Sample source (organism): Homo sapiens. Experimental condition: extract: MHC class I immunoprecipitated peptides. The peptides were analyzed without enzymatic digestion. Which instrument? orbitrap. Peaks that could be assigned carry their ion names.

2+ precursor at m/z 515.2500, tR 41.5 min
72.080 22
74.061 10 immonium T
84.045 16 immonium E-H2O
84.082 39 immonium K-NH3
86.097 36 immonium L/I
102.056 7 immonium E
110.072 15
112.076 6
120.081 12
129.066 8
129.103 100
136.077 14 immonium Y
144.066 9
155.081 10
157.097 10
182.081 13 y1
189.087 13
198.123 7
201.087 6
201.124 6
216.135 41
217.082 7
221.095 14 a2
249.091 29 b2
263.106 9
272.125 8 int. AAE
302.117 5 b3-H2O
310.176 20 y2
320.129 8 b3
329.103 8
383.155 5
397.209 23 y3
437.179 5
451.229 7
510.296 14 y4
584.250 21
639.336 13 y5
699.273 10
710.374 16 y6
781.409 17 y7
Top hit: M[Oxidation]TAAEISKY
Confidence: 0.99
Next best: n/a
Monoisotopic mass: 1028.4848 Da
Precursor error: +0.6 ppm
Bond coverage: 7 of 8
Species: Homo sapiens
Neutral mass: 1028.485 Da